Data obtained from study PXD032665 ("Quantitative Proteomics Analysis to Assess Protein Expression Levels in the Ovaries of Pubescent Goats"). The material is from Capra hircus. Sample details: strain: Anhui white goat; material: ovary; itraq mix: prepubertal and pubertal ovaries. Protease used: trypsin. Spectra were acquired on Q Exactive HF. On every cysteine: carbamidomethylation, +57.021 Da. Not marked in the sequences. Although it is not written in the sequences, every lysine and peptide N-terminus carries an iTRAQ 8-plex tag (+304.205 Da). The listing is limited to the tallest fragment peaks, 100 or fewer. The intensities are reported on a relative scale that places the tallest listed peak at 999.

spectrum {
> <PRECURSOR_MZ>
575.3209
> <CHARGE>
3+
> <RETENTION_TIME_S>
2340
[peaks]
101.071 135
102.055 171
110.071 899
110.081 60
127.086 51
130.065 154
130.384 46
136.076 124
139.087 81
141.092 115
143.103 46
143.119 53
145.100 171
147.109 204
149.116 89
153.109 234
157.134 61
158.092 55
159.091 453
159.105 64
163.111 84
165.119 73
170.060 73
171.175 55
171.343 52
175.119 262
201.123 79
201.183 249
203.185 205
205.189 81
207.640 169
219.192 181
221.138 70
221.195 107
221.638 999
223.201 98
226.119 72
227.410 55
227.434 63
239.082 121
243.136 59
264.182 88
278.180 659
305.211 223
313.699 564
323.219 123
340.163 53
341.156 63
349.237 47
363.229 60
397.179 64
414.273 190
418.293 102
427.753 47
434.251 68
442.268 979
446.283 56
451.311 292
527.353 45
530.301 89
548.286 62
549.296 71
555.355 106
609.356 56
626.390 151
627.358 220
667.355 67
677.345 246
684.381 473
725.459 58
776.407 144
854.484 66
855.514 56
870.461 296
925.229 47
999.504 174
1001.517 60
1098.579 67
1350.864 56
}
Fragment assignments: 101.071: immonium Q, 102.055: immonium E, 110.071: immonium H, 158.092: y1-NH3+, 159.091: immonium W, 175.119: y1+, 221.638: b1++, 226.119: int PQ, 278.180: b2++, 305.211: whole tag, 313.699: b3++, 340.163: int PQN, 363.229: b4++, 397.179: int GPQN, 414.273: a1+, 427.753: b5++, 442.268: b1+, 527.353: a2+, 530.301: y4+, 549.296: b7++, 555.355: b2+, 626.390: b3+, 627.358: y5+, 667.355: y6-NH3+, 684.381: y6+, 725.459: b4+, 870.461: y7+, 999.504: y8+, 1098.579: y9+
Best hit: HLAVEWGPQNIR (99%)
Elemental formula: C71[13C]7H122N23[15N]O20
Error: -3.7 ppm
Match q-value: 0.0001
Source protein: Peroxisomal 2,4-dienoyl-CoA reductase [(3E)-enoyl-CoA-producing] (DECR2, A0A8C2XV98)
Location: 191-202